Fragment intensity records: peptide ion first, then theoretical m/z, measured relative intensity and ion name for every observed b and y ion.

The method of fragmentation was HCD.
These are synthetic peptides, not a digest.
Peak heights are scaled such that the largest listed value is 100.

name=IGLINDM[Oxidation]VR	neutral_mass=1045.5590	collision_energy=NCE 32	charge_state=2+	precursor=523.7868
mz	I (%)	ion
650.293	100	y5+
763.377	55	y6+
284.197	53	b3+
933.482	46	y8+
171.113	33	b2+
536.250	17	y4+
421.223	11	y3+
175.119	10	y1+
876.461	10	y7+
382.192	9	y6++
274.187	5	y2+
438.734	4	y7++
397.281	2	b4+

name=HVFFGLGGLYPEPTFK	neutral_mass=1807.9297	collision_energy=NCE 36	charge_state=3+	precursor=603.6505
mz	I (%)	ion
492.282	100	y4+
718.377	90	y6+
815.420	61	b8+
588.293	40	b5+
881.440	24	y7+
928.504	21	b9+
294.181	20	y2+
237.135	19	b2+
359.692	19	y6++
351.192	11	b6++
384.203	11	b3+
701.377	11	b6+
379.703	10	b7++
621.324	10	y5+
395.229	9	y3+
147.113	8	y1+
1051.546	8	y9+
531.271	6	b4+
758.398	6	b7+
441.224	3	y7++

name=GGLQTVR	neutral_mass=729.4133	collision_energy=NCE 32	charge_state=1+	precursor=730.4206
mz	I (%)	ion
175.119	100	y1+
457.241	30	b5+
228.134	22	b3+
356.193	20	b4+
556.309	12	b6+
274.187	10	y2+
375.235	10	y3+

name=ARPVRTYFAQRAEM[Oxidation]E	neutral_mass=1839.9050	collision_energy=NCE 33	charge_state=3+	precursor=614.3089
mz	I (%)	ion
807.391	100	y13++
228.146	70	b2+
290.688	39	b5++
148.060	33	y1+
595.825	25	b10++
295.096	22	y2+
531.796	17	b9++
496.277	16	b8++
850.372	16	y7+
341.211	13	b6++
779.335	10	y6+
997.441	9	y8+
422.743	6	b7++
424.267	4	b4+
651.277	4	y5+
1261.552	4	y10+
495.176	3	y4+
773.916	3	b13++
1160.504	3	y9+

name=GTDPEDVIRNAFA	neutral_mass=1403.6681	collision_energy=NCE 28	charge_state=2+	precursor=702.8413
mz	I (%)	ion
566.293	100	y10++
237.123	33	y2+
1131.579	27	y10+
578.305	26	y5+
584.783	25	b11++
691.389	23	y6+
1168.559	21	b11+
905.484	19	y8+
790.457	15	y7+
1034.526	12	y9+
658.318	11	b12++
714.294	11	b7+
827.378	7	b8+
1246.606	7	y11+
274.103	6	b3+
159.076	4	b2+
371.156	4	b4+
492.243	4	b9++
500.199	4	b5+
983.479	4	b9+
1097.522	4	b10+
549.265	3	b10++
615.226	3	b6+
623.807	3	y11++
308.160	2	y3+

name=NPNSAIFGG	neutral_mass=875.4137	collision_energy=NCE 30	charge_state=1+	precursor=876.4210
mz	I (%)	ion
484.215	100	b5+
212.103	65	b2+
597.299	58	b6+
413.178	33	b4+
744.367	20	b7+
326.146	19	b3+
280.129	17	y3+
762.378	13	y8+
551.282	5	y6+
801.389	3	b8+
393.213	2	y4+

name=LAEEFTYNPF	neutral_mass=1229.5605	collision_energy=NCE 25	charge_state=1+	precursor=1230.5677
mz	I (%)	ion
263.139	100	y2+
377.182	58	y3+
968.436	52	b8+
854.393	42	b7+
691.330	39	b6+
443.214	36	b4+
788.361	31	y6+
590.282	27	b5+
641.293	19	y5+
314.171	13	b3+
540.245	13	y4+
185.128	9	b2+

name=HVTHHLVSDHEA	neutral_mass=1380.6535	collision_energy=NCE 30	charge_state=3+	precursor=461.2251
mz	I (%)	ion
306.654	100	b5++
513.759	79	b9++
475.241	45	b4+
657.284	44	y6+
237.135	36	b2+
363.196	35	b6++
582.289	34	b10++
770.368	31	y7+
612.300	28	b5+
356.156	27	y3+
454.217	27	y8++
573.270	27	y10++
558.215	24	y5+
1026.512	20	b9+
622.805	19	y11++
338.182	10	b3+

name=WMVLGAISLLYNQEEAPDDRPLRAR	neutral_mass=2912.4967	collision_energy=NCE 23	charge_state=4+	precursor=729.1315
mz	I (%)	ion
866.133	100	y23+++
833.110	71	y22+++
795.415	64	y21+++
318.127	45	b2+
417.195	26	b3+
909.813	22	y24+++
915.448	18	y15++
648.344	12	y11++
752.729	12	y19+++
715.035	11	y18+++
442.265	10	y7++
712.866	10	y12++
833.916	10	y14++
776.408	9	y20+++
1072.048	9	y18++
971.990	8	y16++
384.751	6	y6++
530.280	6	b4+
610.634	6	y15+++
776.895	6	y13++
556.280	5	y14+++
583.823	5	y10++
548.305	4	y9++
658.338	4	b6+
686.024	4	y17+++
771.422	4	b7+
971.538	4	b9+
1192.620	4	y21++
587.301	2	b5+
858.454	2	b8+
1028.532	2	y17++
1084.622	2	b10+
1128.590	2	y19++

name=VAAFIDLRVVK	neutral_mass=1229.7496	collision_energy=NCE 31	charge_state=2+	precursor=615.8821
mz	I (%)	ion
171.113	100	b2+
530.829	99	y9++
842.546	83	y7+
242.150	82	b3+
729.462	82	y6+
1060.651	68	y9+
566.348	66	y10++
989.614	61	y8+
614.435	58	y5+
147.113	57	y1+
495.311	41	y8++
389.218	23	b4+
985.583	22	b9+
1084.651	17	b10+
1131.688	16	y10+
443.761	14	b8++
246.181	13	y2+
421.777	10	y7++
502.302	10	b5+
501.351	8	y4+
886.515	8	b8+
493.295	7	b9++
345.250	5	y3+
617.329	5	b6+